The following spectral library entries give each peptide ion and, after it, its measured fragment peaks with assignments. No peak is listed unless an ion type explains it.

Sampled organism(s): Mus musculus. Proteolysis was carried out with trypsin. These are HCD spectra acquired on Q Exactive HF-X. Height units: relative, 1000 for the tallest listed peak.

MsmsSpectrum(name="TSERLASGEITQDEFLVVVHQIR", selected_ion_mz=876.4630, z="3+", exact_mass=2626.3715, peak_list=[(230.114, 112, "int(TQ)"), (244.094, 86, "int(QD)"), (277.165, 134, "y4++"), (288.203, 105, "y2"), (326.698, 62, "y5++"), (345.141, 187, "int(TQD)"), (373.135, 84, "int(QDE)"), (376.233, 86, "y6++"), (416.261, 212, "y3"), (425.767, 116, "y7++"), (474.182, 61, "int(TQDE)"), (482.310, 75, "y8++"), (553.321, 555, "y4"), (569.307, 94, "b5-H2O"), (573.293, 104, "b11++"), (652.389, 649, "y5"), (658.352, 198, "b6"), (694.836, 142, "b13++"), (751.459, 1000, "y6"), (759.358, 281, "b14++"), (850.526, 998, "y7"), (931.447, 658, "b9"), (963.611, 548, "y8"), (1016.536, 88, "a10"), (1044.531, 631, "b10"), (1110.682, 354, "y9"), (1127.562, 102, "b11-H2O"), (1145.578, 279, "b11"), (1239.723, 141, "y10"), (1273.641, 125, "b12"), (1354.751, 236, "y11"), (1388.670, 152, "b13"), (1482.807, 79, "y12"), (1517.708, 200, "b14"), (1583.848, 51, "y13"), (1664.770, 148, "b15"), (1777.863, 70, "b16"), (1876.927, 46, "b17")])
Certainty: 99%